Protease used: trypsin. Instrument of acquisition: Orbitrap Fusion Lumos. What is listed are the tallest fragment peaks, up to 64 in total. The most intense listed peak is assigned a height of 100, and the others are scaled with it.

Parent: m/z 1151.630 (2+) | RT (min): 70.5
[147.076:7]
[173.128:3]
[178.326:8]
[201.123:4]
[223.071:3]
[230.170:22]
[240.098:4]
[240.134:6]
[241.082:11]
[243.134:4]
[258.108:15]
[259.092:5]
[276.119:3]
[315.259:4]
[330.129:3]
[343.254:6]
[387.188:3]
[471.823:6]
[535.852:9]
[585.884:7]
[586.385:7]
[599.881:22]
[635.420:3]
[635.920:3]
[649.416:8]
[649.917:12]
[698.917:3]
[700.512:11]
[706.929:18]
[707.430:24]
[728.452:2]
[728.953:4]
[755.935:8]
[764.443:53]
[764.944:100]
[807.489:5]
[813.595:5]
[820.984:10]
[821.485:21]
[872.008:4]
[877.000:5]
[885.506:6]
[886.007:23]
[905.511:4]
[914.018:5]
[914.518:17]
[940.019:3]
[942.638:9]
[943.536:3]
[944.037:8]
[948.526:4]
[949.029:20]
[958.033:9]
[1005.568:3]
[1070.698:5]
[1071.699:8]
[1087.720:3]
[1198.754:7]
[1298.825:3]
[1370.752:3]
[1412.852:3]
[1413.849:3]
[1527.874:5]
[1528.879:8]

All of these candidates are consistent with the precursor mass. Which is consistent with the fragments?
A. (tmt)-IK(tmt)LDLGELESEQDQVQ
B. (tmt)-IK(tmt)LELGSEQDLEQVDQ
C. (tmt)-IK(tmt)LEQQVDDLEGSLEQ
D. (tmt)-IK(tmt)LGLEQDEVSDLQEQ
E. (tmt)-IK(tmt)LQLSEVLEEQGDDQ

C: (tmt)-IK(tmt)LEQQVDDLEGSLEQ.

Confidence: very strong
Fragment annotation:
ion	m/z
y1 +Q	147.076
y2 +E	276.119
b1 +(tmt)-I	343.254
b2 +K(tmt)	700.512
b3 +L	813.595
b4 +E	942.638
b5 +Q	1070.698
b6 +Q	1198.754
b8 +VD	1412.852
b8 2+	706.929
b9 +D	1527.874
b9 2+	764.443
b10 2+ +L	820.984
b11 2+ +E	885.506
b12 2+ +G	914.018
y2-H2O	258.108
y2-NH3	259.092
b9-NH3 2+	755.935
b11-NH3 2+	877.000
b12-NH3 2+	905.511
b13-H2O 2+	948.526
b14-NH3 2+	1005.568
a1	315.259
int(VDD)	330.129
int(LEGS)	387.188
int(K(tmt)LEQ)	728.452
intact tag	230.170
b8 2+ iso1	707.430
b8 iso1	1413.849
b9 iso1	1528.879